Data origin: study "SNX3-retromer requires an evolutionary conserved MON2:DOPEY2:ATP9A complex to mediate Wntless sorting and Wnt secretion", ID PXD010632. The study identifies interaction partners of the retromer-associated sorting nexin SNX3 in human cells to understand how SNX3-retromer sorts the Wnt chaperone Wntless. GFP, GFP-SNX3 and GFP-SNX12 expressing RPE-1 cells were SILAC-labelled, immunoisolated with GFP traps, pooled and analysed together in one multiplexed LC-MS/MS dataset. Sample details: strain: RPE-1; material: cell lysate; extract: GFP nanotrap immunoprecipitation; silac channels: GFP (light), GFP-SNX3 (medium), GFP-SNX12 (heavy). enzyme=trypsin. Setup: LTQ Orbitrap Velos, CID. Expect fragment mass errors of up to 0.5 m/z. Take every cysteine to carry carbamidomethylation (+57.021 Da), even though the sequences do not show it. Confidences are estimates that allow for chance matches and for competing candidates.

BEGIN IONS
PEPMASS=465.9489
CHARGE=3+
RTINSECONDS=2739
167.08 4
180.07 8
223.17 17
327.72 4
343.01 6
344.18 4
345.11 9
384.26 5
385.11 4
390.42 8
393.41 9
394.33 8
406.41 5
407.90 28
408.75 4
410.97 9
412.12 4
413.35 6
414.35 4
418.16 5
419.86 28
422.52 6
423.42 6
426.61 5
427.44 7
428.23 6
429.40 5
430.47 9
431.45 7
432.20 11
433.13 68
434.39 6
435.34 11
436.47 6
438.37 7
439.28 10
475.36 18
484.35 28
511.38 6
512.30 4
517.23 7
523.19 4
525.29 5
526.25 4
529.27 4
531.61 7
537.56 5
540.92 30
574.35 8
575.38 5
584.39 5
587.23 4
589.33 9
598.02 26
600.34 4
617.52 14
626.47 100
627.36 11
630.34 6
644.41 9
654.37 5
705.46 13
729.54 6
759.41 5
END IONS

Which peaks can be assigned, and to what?
y5 = 654.37, y6 2+ +I = 384.26, y7 2+ +A = 419.86, y8 2+ +E = 484.35, y9 2+ +L = 540.92, y10 2+ +N = 598.02, y11 2+ +G = 626.47, y8-H2O 2+ = 475.36, y11-H2O 2+ = 617.52

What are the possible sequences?
GSGNLEAIHIIK(+8.01)K(+8.01) (0.99)

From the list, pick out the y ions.
y5, y6, y7, y8, y9, y10 and y11.

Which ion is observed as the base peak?
For m/z 626.47, the assignment is y11 2+: the last 11 residues (GNLEAIHIIKK), charge 2+.

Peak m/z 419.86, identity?
The peak at m/z 419.86 is y7 2+: the last 7 residues (AIHIIKK), charge 2+.